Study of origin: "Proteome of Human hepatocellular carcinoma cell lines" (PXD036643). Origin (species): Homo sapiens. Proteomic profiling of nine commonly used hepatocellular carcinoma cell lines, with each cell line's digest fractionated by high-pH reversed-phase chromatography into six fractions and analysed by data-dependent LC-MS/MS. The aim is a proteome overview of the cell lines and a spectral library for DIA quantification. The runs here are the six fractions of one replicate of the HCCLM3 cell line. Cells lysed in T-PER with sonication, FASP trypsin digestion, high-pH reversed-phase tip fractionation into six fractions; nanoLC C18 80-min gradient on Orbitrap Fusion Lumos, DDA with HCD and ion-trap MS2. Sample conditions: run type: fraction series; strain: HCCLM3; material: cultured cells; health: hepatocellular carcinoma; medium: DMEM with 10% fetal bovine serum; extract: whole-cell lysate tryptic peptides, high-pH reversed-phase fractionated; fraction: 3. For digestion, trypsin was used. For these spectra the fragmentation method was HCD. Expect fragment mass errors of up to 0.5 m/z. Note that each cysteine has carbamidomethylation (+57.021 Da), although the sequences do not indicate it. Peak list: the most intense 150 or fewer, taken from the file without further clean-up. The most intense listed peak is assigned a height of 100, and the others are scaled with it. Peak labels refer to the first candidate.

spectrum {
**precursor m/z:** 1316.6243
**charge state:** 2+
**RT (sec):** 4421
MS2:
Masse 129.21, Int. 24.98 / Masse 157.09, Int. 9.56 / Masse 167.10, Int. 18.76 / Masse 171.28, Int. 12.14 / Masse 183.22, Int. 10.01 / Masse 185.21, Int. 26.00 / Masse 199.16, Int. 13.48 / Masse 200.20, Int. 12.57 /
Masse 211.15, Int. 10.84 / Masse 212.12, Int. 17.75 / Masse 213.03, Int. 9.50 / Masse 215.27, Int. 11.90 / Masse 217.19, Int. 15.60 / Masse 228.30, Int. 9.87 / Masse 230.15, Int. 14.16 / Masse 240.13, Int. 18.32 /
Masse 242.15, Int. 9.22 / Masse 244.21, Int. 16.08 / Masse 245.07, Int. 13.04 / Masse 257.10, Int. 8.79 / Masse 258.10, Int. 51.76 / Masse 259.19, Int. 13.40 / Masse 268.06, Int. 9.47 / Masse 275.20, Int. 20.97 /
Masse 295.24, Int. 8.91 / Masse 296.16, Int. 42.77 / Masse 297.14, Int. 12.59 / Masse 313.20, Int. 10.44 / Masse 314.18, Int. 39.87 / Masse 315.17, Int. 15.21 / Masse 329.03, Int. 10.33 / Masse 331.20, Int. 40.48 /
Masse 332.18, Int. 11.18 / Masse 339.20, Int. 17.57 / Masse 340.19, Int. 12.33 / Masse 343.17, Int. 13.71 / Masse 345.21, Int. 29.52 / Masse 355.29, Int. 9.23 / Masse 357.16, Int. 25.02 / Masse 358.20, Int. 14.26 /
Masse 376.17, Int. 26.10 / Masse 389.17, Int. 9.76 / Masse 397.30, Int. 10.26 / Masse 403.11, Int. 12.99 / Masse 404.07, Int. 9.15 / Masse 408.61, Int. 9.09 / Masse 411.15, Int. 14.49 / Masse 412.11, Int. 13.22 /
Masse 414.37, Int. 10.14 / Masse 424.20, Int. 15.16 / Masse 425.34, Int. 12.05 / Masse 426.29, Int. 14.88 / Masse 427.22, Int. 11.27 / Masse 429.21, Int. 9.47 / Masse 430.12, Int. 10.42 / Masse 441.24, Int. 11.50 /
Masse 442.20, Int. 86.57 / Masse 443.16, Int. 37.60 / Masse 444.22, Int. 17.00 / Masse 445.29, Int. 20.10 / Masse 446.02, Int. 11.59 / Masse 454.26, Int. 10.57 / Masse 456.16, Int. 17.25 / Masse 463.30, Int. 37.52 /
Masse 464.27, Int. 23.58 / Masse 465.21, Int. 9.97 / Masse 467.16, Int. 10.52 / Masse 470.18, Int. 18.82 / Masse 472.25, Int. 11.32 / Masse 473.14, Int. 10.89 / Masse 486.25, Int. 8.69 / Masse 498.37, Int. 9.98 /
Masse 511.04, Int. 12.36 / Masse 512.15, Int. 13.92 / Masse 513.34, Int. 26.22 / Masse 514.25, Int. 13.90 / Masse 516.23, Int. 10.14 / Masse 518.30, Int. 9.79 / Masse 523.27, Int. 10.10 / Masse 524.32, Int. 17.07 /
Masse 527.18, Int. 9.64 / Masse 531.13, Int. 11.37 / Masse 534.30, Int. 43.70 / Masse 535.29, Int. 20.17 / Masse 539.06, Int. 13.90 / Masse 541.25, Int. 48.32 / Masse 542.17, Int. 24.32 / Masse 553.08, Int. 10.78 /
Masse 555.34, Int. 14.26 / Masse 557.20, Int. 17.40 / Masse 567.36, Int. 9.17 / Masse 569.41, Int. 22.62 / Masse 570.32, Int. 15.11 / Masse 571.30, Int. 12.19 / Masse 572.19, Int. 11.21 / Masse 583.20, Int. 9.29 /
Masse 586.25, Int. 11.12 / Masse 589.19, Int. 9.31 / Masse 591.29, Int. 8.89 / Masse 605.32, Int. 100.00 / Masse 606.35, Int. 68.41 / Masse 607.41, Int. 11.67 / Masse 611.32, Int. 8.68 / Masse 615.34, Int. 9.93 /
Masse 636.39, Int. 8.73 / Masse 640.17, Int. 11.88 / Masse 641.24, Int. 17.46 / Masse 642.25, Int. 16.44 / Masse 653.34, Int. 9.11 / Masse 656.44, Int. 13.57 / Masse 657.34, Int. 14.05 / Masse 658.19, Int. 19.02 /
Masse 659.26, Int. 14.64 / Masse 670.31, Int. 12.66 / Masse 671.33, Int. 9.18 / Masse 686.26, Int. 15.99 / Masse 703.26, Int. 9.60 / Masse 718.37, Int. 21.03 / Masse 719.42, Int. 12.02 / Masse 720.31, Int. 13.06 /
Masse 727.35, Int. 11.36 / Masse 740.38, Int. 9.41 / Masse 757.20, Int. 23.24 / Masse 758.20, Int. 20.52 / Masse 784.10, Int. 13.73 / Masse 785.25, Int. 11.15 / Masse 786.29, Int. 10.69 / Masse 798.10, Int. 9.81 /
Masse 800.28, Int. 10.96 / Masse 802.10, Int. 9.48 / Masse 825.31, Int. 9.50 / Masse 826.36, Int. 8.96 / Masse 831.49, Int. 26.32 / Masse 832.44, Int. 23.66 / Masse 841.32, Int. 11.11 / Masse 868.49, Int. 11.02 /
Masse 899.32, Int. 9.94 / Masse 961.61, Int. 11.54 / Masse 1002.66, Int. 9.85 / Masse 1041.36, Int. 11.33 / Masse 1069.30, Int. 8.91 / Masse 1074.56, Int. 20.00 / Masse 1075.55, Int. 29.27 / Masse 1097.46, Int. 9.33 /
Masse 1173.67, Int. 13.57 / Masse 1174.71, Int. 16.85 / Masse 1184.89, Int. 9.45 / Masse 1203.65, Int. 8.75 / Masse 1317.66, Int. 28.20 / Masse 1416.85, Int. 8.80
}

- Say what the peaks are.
  199.16 -> b2-H2O; 217.19 -> b2; 258.10 -> y2-NH3; 275.20 -> y2; 296.16 -> b3-H2O; 314.18 -> b3; 376.17 -> y3; 463.30 -> y4; 512.15 -> b5-H2O; 516.23 -> y5-H2O; 534.30 -> y5; 535.29 -> y5 13C; 605.32 -> y6; 640.17 -> b6-H2O; 641.24 -> b6-NH3; 658.19 -> b6; 718.37 -> y7; 719.42 -> y7 13C; 740.38 -> b7-NH3; 831.49 -> y8; 1074.56 -> y10; 1173.67 -> y11

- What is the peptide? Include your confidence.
  TDPSEQVEGNCEIVNELIAASTQK, probability 0.98

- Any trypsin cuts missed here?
  No site was missed.

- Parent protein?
  SHC SH2 domain-binding protein 1 (SHCBP1, Q8NEM2), residues 602 to 625.

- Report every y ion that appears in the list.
  y2, y3, y4, y5, y6, y7, y8, y10 and y11.